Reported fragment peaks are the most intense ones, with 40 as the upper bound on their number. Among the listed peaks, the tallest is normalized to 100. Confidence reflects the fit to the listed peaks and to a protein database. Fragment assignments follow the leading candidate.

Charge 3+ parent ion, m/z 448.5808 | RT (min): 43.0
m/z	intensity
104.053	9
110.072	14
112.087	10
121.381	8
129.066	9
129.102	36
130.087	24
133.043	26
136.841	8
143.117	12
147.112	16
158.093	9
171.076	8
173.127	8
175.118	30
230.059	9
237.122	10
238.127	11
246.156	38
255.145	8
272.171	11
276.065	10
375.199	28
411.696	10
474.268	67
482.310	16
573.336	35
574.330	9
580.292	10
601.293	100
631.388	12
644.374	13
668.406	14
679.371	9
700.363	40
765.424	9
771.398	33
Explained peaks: {"175.12": "y1", "246.16": "y2", "375.20": "y3", "474.27": "y4", "573.34": "y5", "644.37": "y6", "601.29": "b5", "700.36": "b6", "771.40": "b7", "158.09": "y1-17", "112.09": "R-17 immonium"}
Possible sequences: {"RLESDVAVVEAR": 0.99}
Mods: none
Formula: C56H98N18O20
Calculated monoisotopic mass: 1342.7205 Da
Error: +0.1 ppm
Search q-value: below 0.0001
Neutral mass: 1342.721 Da
Residues whose order the peaks leave open: R1-D5

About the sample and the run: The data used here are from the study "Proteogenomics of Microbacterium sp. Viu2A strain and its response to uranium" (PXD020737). Taxonomy: Microbacterium sp. Recorded for this sample: strain: Viu2A. For digestion, trypsin was used. Spectra were acquired on Q Exactive HF.